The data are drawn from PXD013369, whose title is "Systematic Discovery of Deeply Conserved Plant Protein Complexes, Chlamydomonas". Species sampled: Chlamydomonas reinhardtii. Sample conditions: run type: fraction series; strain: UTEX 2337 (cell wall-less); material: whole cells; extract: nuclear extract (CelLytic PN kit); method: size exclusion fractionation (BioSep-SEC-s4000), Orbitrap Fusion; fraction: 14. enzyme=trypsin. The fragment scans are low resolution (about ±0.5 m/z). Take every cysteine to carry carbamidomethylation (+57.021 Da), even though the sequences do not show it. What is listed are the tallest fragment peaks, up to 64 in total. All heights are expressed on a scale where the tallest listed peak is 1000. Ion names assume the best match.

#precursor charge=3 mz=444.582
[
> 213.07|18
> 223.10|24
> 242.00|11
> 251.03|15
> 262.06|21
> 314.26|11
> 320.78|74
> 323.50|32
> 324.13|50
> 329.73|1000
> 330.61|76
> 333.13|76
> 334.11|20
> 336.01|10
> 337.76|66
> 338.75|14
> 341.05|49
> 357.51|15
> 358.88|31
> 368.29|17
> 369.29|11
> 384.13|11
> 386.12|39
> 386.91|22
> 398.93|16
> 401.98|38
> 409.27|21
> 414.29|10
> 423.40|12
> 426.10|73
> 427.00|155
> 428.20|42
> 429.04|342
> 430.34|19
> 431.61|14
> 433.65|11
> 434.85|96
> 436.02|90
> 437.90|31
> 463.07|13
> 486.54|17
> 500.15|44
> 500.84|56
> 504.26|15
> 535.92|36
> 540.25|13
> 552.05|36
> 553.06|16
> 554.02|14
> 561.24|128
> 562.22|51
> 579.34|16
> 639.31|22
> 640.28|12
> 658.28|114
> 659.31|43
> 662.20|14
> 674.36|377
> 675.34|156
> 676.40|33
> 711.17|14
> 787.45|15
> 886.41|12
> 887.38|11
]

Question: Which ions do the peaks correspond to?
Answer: y2 +SR 262.06, y3 +A 333.13, y6 +PDL 658.28, y6^2+ 329.73, b6 674.36, b6^2+ 337.76, b9^2+ +PDL 500.15, b10^2+ +A 535.92, b8-H2O^2+ 434.85, y5 or b5 561.24, y6 iso1 659.31, b6 iso1 675.34

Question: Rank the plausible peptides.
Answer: KVEFGLPDLASR, 99%

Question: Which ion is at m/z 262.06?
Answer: At m/z 262.06: y2, corresponding to the last 2 residues (SR), charge 1+.

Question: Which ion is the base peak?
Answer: m/z 329.73 corresponds to y6^2+, i.e. the last 6 residues (PDLASR), charge 2+.

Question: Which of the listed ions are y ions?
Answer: y2, y3 and y6.